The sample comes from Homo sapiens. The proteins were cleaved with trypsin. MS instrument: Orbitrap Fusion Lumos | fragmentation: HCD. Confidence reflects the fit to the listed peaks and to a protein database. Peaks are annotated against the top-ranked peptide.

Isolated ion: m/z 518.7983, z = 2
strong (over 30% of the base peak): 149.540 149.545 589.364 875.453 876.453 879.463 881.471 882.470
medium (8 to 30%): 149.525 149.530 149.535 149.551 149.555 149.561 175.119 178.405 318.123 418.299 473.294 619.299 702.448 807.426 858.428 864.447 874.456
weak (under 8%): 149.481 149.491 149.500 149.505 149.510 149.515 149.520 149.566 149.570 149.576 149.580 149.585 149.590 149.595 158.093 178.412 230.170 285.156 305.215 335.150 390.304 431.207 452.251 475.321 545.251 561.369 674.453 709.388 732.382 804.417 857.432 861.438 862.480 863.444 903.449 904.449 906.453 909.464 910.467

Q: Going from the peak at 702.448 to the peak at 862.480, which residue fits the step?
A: Gap: 160.032 | Match: cysteine (C) with carbamidomethylation | Residue mass: 160.031

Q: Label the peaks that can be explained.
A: 158.093 = y1-NH3, 175.119 = y1, 305.215 = whole tag, 318.123 = y2-NH3, 335.150 = y2, 390.304 = a1, 418.299 = b1, 431.207 = y3-NH3, 475.321 = b2, 545.251 = y5-NH3, 561.369 = a4, 589.364 = b4, 619.299 = y6, 674.453 = a5, 702.448 = b5, 862.480 = b6

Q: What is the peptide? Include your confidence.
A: (tmtpro)-LGGGLC(cam)R
Confidence: 95%